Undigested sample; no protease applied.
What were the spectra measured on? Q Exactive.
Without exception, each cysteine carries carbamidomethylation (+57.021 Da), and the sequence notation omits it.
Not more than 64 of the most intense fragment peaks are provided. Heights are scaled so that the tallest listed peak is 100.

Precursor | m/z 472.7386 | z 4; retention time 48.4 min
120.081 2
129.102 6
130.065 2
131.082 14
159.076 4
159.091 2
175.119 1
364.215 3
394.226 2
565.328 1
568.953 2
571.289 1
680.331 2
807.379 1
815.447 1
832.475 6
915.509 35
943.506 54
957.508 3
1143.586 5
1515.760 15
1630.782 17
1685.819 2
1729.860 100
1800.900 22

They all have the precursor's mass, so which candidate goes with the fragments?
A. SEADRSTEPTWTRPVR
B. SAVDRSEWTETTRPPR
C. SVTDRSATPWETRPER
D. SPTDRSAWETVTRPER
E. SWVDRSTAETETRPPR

Answer: B (SAVDRSEWTETTRPPR).

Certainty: firm, 99%
Ion assignments:
131.082: a2
159.076: b2
159.091: immonium W
175.119: y1
364.215: y6^2+
680.331: y11^2+
807.379: y13-NH3^2+
957.508: y8
1143.586: y9
1515.760: y12
1630.782: y13
1729.860: y14
1800.900: y15